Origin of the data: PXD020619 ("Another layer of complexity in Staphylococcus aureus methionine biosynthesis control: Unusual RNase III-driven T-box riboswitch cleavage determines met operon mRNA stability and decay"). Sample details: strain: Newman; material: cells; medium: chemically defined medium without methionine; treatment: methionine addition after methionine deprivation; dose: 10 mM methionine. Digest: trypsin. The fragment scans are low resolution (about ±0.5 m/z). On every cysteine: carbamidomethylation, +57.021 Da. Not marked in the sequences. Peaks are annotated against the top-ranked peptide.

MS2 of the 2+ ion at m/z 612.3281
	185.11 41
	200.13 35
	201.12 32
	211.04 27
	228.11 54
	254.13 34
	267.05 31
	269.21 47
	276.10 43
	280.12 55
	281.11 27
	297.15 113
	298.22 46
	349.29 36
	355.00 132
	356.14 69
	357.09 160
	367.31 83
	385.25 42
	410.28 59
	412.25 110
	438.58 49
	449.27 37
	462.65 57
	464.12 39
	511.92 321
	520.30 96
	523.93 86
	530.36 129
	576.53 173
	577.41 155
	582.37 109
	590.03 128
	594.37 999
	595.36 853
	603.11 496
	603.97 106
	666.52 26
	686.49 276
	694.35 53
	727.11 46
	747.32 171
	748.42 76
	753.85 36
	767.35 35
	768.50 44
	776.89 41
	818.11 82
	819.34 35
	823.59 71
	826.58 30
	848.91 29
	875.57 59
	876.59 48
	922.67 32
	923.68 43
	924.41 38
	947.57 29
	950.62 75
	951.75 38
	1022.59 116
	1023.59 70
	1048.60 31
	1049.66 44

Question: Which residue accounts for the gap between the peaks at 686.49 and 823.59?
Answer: Spacing 137.10 -> histidine (H), residue mass 137.06.

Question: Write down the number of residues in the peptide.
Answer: The peptide has 13 residues.

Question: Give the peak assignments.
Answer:
m/z 530.36: y6
m/z 686.49: y8
m/z 823.59: y9
m/z 694.35: b7
m/z 950.62: b11
m/z 1049.66: b12
m/z 385.25: y4-NH3
m/z 1022.59: y11-NH3
m/z 520.30: b5-H2O
m/z 603.11: precursor-H2O^2+
m/z 951.75: b11 iso1
m/z 1023.59: y11-NH3 iso1

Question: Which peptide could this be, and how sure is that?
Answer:
1. AIDTHGVGAGAVR	0.99

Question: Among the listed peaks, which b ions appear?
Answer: b7, b11 and b12.

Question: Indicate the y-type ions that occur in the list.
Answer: y6, y8 and y9.

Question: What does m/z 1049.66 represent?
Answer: The ion observed at m/z 1049.66 is b12. It represents the first 12 residues (AIDTHGVGAGAV), charge 1+.